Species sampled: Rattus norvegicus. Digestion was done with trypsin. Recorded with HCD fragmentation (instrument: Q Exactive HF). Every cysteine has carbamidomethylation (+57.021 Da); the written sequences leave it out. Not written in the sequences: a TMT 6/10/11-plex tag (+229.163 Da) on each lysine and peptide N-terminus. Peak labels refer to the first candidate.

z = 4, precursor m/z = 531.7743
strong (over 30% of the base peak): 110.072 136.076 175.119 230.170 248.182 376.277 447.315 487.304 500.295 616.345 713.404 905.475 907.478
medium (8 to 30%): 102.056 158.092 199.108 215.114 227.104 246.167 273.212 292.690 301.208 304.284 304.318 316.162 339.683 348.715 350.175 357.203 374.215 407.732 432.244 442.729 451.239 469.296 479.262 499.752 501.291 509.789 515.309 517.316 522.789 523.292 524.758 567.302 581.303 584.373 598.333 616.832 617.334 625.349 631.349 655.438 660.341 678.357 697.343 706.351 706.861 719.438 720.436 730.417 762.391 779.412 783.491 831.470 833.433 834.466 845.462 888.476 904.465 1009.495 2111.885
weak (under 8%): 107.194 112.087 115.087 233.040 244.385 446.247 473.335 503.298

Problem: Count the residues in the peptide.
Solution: Residue count: 15.

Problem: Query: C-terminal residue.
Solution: Arginine, i.e. R.

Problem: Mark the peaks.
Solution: imm E 102.056; imm R-NH3 112.087; imm Y 136.076; y1-NH3 158.092; y1 175.119; intact tag 230.170; b6+++ 350.175; y6++ 357.203; y3 374.215; b5-NH3++ 442.729; b5++ 451.239; y4 487.304; b6++ 524.758; b7++ 581.303; y5-H2O 598.333; y5 616.345; b9-H2O++ 697.343; b9++ 706.351; y6 713.404

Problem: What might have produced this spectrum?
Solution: RRDEDM[+15.9949]LYSPELAQR 99%
Likely interfering peptide: AMQGLTGR (2+, m/z 531.80): y5 503.298; b4 617.334; b5 730.417; b6 831.470